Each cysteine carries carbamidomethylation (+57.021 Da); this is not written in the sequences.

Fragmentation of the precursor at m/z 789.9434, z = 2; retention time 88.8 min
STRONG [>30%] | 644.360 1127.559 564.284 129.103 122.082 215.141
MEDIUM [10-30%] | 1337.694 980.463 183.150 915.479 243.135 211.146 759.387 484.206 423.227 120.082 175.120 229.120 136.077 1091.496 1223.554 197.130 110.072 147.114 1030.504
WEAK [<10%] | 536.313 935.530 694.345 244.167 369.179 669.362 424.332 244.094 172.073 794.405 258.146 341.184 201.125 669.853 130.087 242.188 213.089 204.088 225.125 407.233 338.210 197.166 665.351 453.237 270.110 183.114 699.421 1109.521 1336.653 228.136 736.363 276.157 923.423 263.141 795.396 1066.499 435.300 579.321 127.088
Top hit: KIPLPDGVDPLCVR
Probability correct: 99%
Competing matches: -
Modifications: only the fixed ones
Calculated mass: 1577.8599 Da
Precursor error: +7.8 ppm
Explained intensity: 41%
Backbone bonds with an ion: 7 of 13
Protein's organism: Ixodes scapularis
Measured neutral mass: 1577.872 Da
Order taken from the database: K1-I2, P3-L4, G7-V8, P10-V13
Peak labels: y1 +R = 175.120, y5 = 644.360, y6 +D = 759.387, y8 +GV = 915.479, y9 +D = 1030.504, y10 +P = 1127.559, y10 2+ = 564.284, y12 +PL = 1337.694, b2 +KI = 242.188, b9 = 935.530, b4-NH3 = 435.300, PDG internal = 270.110, PDGV internal = 369.179, PDGVD internal = 484.206, PLPDGV internal = 579.321
Probably co-isolated: ELLDQGEEELFEK [z=2] - y1 = 147.114, b2 = 243.135, y2 = 276.157, y3 = 423.227, y4 = 536.313, y5 = 665.351, y6 = 794.405, y8 = 980.463, y10 = 1223.554

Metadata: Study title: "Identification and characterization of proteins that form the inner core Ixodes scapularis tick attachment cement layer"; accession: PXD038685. The study covers Ixodes scapularis and Oryctolagus cuniculus. Proteins were proteolysed with trypsin. Measured on Q Exactive HF.